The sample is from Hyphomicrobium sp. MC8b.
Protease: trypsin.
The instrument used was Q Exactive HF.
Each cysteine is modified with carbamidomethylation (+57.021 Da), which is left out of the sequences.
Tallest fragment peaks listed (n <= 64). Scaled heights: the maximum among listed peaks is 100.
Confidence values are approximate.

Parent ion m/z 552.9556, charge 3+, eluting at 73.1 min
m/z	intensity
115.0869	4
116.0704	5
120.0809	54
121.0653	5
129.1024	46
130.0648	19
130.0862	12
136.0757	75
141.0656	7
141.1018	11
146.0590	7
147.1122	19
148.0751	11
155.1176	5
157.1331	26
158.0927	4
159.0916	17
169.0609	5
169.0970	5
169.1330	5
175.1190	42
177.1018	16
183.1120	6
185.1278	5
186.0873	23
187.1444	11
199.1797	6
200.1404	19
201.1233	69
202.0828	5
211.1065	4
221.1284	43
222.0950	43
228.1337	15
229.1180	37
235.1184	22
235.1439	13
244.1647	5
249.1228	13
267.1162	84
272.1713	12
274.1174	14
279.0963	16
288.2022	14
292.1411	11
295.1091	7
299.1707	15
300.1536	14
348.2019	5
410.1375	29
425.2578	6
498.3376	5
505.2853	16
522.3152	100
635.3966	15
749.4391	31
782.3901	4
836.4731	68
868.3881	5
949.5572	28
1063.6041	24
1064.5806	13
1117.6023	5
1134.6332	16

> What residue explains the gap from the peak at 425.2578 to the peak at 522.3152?
Here the gap is 97.0574, a match for proline (P) with its residue mass of 97.0528.

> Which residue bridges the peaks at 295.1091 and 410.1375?
They sit 115.0284 apart, and that matches aspartate (D) (residue mass 115.0269).

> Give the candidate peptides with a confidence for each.
MYDIANLSNLPHLR - very strong

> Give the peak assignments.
{"y1": 175.1190, "y2": 288.2022, "y3": 425.2578, "y4": 522.3152, "y5": 635.3966, "y6": 749.4391, "y7": 836.4731, "y8": 949.5572, "y9": 1063.6041, "y10": 1134.6332, "b2": 295.1091, "b3": 410.1375, "y1-NH3": 158.0927, "y4-NH3": 505.2853, "y10-NH3": 1117.6023, "a2": 267.1162, "internal IA-CO": 157.1331, "internal LS-H2O": 183.1120, "internal IA": 185.1278, "internal AN": 186.0873, "internal NL-CO": 200.1404, "internal LS": 201.1233, "internal SN": 202.0828, "internal NL": 228.1337, "internal DI": 229.1180, "internal PH": 235.1184, "internal YD": 279.0963, "internal IAN": 299.1707, "internal DIA": 300.1536, "internal LPH": 348.2019, "Y immonium": 136.0757}

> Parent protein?
Alkylhydroperoxidase AhpD family core domain-containing protein (SAMN04488557_0011, A0A1I7MTD2, Hyphomicrobium facile), residues 1 to 14.

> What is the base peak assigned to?
It is y4 at m/z 522.3152: the last 4 residues (PHLR), charge 1+.

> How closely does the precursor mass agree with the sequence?
The m/z should be 552.9557 in theory, so the error is -0.2 ppm.